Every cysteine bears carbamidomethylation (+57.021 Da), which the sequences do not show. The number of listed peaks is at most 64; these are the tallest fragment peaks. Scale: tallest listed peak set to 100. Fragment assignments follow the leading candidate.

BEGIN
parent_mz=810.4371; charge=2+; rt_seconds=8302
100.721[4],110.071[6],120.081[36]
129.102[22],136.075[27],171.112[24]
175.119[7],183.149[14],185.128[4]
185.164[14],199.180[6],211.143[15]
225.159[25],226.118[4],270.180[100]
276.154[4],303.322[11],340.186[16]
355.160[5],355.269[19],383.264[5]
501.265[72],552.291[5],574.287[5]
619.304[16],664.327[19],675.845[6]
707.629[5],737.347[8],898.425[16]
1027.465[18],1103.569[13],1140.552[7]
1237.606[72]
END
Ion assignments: none
Putative peptide: unidentified
Neutral mass: 1618.860 Da

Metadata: Conditions of this sample: organism: microbial mat metagenome (Epsilon- and Gammaproteobacteria); material: filamentous microbial biofilm; setting: shallow-water marine gas vent, about 3 m depth; extract: total protein, Laemmli buffer and urea, in-gel trypsin digest; method: label-free nanoLC-MS/MS, C18, Q Exactive HF, data-dependent acquisition. Proteins were subjected to digestion with trypsin.